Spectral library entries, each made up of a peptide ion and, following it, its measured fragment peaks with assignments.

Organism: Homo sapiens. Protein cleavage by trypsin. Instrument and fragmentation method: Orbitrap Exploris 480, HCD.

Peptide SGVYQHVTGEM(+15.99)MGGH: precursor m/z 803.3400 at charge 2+
110.071,16 H immonium
129.101,2
136.075,11 Y immonium
156.076,40 y1
181.096,2
199.107,2
213.097,11 y2
234.144,6
237.132,3 internal HV
244.128,20 b3
266.122,2 internal QH
270.118,16 y3
292.129,8 internal YQ
349.170,3
372.185,3
379.195,5 a4
401.157,10 y4
407.191,11 b4
424.216,4
429.184,2 internal YQH
439.156,2
457.171,2
477.226,3
484.192,5 y5-CH4SO
504.215,3 y10-CH4SO²⁺
518.227,2 b5-NH3
528.245,2
535.246,7 b5
536.218,12 y10²⁺
548.191,8 y5
591.238,5 y11-H2O²⁺
591.734,6 y11-NH3²⁺
600.246,5 y11²⁺
603.255,2 b11²⁺
610.285,7
627.286,3
639.269,2
644.311,12 a6
649.780,9 y12-CH4SO²⁺
654.300,3 b6-H2O
670.258,7 y7-CH4SO
672.306,24 b6
672.767,3 y12-H2O²⁺
681.778,15 y12²⁺
707.321,7
727.323,3
731.305,5 y13²⁺
734.255,14 y7
743.379,9
759.818,3 y14²⁺
762.333,7
762.835,8
763.321,4
771.342,100 prec-CH4SO²⁺
772.366,11
780.333,3
785.345,4
785.831,3
786.328,4
793.886,3
794.336,23 prec-H2O²⁺
794.835,25 prec-H2O²⁺ 13C
817.306,3
835.302,39 y8
854.401,2 b8-H2O
870.374,9 y9-CH4SO
872.426,11 b8
873.419,3
893.413,3
899.376,2
916.366,5 y9-H2O
929.450,2 b9
934.371,23 y9
949.509,3
1004.448,3
1007.432,15 y10-CH4SO
1022.452,3
1027.408,2
1053.417,2 y10-H2O
1058.490,9 b10
1071.431,33 y10
1118.463,4
1133.487,2
1141.521,3 b11-CH4SO
1181.472,2 y11-H2O
1182.462,6 y11-NH3
1199.464,4
1205.516,5 b11
1272.558,2 b12-CH4SO
1298.547,2 y12-CH4SO
1330.579,2
1336.546,5 b12
1362.542,4 y12
1372.546,2
1373.554,2
1386.598,7 b14-CH4SO
1391.587,2
1393.571,5 b13
1450.614,13 b14
1451.599,7
Probability correct: 99%